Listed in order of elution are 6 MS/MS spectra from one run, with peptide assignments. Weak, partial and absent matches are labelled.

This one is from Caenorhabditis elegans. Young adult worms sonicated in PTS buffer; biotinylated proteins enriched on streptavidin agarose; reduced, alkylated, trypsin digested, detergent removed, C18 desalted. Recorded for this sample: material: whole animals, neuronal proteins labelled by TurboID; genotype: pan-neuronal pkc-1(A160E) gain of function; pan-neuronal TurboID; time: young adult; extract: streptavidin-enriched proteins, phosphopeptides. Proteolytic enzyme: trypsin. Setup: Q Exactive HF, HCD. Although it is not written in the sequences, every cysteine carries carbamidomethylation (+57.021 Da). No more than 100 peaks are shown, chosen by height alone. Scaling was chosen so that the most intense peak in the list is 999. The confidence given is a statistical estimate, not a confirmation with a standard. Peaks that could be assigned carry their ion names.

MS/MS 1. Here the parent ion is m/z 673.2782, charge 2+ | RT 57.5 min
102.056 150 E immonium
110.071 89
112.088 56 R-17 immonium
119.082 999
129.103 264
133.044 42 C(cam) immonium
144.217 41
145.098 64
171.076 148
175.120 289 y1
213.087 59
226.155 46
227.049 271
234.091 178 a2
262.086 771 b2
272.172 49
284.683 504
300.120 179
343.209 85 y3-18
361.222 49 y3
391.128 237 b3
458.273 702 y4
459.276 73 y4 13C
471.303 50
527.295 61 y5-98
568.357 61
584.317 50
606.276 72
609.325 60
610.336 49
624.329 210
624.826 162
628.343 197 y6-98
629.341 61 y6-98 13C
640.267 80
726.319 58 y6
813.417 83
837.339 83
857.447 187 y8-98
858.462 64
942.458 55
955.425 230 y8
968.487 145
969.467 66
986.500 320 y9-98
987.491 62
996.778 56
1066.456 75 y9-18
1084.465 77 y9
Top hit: TCETQTS[Phospho]PSVR (fairly confident)
Elemental formula: C49H85N16O24PS | Measured neutral mass: 1344.542 Da

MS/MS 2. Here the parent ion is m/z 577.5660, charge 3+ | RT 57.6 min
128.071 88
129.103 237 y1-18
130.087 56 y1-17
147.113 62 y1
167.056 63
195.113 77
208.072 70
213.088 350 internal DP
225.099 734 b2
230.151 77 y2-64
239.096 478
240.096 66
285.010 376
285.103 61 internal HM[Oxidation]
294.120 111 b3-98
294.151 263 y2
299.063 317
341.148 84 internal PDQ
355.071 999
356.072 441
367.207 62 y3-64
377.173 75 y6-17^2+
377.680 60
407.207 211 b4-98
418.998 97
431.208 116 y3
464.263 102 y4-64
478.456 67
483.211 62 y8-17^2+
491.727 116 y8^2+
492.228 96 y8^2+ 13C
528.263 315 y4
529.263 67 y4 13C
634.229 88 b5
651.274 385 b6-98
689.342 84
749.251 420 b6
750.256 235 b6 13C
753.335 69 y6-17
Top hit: SHS[Phospho]LEDPDQNPHM[Oxidation]K (fairly confident)
Elemental formula: C67H104N21O29PS | Measured neutral mass: 1729.676 Da

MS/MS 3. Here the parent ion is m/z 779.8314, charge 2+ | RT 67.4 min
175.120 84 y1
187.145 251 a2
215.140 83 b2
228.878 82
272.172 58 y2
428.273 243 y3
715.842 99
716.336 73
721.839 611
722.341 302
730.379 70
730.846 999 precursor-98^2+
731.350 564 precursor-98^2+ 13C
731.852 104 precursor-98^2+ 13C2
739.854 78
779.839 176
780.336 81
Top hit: TLS[Phospho]SSMEEADRPR (doubtful) or TLSS[Phospho]SMEEADRPR (doubtful) or TLSSS[Phospho]MEEADRPR (doubtful)
Measured neutral mass: 1557.648 Da

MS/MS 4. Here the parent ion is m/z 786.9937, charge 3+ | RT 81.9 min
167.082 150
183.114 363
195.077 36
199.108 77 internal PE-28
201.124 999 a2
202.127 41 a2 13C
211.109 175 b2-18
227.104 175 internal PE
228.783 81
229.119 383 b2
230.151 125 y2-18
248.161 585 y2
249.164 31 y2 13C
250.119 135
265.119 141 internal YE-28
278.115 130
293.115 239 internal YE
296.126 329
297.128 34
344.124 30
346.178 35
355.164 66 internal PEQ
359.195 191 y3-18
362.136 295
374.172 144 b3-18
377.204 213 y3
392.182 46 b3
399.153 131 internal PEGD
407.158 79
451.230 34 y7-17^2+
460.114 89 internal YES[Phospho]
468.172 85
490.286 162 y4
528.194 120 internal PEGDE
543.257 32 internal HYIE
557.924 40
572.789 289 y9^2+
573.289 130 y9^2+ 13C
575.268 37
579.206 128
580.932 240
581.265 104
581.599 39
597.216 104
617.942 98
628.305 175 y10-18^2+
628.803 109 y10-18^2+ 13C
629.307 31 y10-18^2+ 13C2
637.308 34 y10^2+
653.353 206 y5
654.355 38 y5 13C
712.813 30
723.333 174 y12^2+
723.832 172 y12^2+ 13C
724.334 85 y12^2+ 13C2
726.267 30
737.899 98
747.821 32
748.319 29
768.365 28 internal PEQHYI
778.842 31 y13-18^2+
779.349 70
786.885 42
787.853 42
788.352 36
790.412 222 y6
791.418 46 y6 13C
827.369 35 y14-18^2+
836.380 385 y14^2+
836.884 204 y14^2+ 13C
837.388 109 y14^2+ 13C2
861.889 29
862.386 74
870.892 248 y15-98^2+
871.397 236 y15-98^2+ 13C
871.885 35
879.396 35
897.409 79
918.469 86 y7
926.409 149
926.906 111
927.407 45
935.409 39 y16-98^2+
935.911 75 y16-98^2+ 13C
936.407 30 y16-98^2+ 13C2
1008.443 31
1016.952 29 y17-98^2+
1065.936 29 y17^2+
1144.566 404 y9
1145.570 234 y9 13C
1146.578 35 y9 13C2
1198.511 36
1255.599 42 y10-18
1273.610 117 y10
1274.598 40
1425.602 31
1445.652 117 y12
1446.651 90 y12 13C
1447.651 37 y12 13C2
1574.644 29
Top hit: EVYES[Phospho]PEGDEPEQHYIETK (confident)
Elemental formula: C99H144N23O42P | Measured neutral mass: 2357.959 Da

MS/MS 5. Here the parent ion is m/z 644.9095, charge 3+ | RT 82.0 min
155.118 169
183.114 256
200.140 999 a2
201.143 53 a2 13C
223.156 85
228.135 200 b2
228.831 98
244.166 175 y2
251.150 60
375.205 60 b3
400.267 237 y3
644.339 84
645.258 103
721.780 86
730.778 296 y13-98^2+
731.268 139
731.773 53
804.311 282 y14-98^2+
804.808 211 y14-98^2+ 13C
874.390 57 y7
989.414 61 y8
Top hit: NLFGDDS[Phospho]DDDDEDRPK (fairly confident)
Elemental formula: C74H110N21O38P | Measured neutral mass: 1931.707 Da

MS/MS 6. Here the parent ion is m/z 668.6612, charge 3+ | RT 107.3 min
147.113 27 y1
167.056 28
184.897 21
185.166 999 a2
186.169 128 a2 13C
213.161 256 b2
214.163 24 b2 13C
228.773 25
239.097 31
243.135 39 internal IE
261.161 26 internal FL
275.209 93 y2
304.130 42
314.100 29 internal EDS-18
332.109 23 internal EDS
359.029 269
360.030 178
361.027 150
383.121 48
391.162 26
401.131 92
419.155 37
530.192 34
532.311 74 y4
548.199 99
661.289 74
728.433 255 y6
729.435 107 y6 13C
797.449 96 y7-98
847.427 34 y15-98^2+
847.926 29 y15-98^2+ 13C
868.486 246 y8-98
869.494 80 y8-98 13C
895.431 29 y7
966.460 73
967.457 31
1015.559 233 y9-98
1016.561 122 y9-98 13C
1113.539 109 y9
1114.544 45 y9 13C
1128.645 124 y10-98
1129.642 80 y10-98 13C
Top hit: VIEDSSFLFAS[Phospho]PVQEKK (confident)
Elemental formula: C88H139N20O31P | Measured neutral mass: 2002.962 Da